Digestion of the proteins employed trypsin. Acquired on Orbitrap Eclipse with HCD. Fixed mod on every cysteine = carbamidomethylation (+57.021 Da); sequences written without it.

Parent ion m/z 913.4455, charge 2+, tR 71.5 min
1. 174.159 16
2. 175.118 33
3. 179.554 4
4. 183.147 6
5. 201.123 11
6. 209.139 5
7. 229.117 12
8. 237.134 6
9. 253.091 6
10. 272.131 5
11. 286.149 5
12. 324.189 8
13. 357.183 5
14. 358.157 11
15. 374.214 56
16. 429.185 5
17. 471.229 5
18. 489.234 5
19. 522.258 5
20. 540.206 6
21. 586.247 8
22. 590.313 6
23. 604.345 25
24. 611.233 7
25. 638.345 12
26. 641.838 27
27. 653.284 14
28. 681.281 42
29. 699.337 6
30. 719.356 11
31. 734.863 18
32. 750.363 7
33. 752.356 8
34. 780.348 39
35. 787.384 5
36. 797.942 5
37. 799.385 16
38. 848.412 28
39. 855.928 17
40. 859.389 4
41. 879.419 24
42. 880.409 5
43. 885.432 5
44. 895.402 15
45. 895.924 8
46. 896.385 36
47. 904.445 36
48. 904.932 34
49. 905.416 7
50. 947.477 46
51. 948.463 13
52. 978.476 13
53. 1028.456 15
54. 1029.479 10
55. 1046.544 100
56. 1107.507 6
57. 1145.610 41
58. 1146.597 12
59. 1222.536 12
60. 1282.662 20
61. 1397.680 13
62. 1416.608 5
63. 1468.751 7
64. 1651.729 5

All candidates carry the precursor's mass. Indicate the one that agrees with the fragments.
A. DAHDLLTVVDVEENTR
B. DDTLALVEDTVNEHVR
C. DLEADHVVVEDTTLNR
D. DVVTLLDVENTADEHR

Option: C; peptide: DLEADHVVVEDTTLNR. Count the b and y ions that match: 2 for A, 2 for B, 21 for C and 2 for D.

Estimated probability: 99%
Interpreted peaks:
- 175.118: y_1
- 604.345: y_5
- 719.356: y_6
- 848.412: y_7
- 947.477: y_8
- 1046.544: y_9
- 1145.610: y_10
- 1282.662: y_11
- 641.838: y_11++
- 1397.680: y_12
- 1468.751: y_13
- 734.863: y_13++
- 799.385: y_14++
- 855.928: y_15++
- 229.117: b_2
- 358.157: b_3
- 681.281: b_6
- 780.348: b_7
- 879.419: b_8
- 978.476: b_9
- 1107.507: b_10
- 1222.536: b_11
- 272.131: y_2-NH3
- 201.123: a_2
- 653.284: a_6
- 752.356: a_7
- 904.445: prec-H2O++
- 904.932: prec-NH3++
- 209.139: internal HV-CO
- 237.134: internal HV
- 253.091: internal DH